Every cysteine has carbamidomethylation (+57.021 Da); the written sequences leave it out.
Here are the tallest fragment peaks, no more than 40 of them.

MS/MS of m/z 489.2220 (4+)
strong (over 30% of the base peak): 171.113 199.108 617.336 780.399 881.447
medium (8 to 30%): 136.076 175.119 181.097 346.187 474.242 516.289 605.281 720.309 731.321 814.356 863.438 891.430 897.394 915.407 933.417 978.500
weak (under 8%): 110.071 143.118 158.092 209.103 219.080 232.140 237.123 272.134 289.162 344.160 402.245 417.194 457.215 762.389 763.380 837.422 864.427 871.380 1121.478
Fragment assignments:
  175.119 y1
  232.140 y2
  346.187 y3
  474.242 y4
  605.281 y5
  720.309 y6
  209.103 b2
  731.321 b7
  933.417 b9
  1121.478 b11
  158.092 y1-NH3
  457.215 y4-NH3
  814.356 b8-H2O
  915.407 b9-H2O
  110.071 imm(H)
Possible sequences:
  AHHAQGETTMGLDMQNGR	99%
Mods: none
Elemental formula: C77H124N28O28S2
Theoretical neutral mass: 1952.8581 Da
Error: +0.4 ppm
Bonds covered: 10 of 17
Residues the ladder does not order: A1-H2, H3-E7, M10-G11

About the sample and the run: Organisms in this study: Spodoptera frugiperda and Trichoplusia ni. Peptides were produced with trypsin as the protease. Note that fragments of known charge are reported as if singly charged.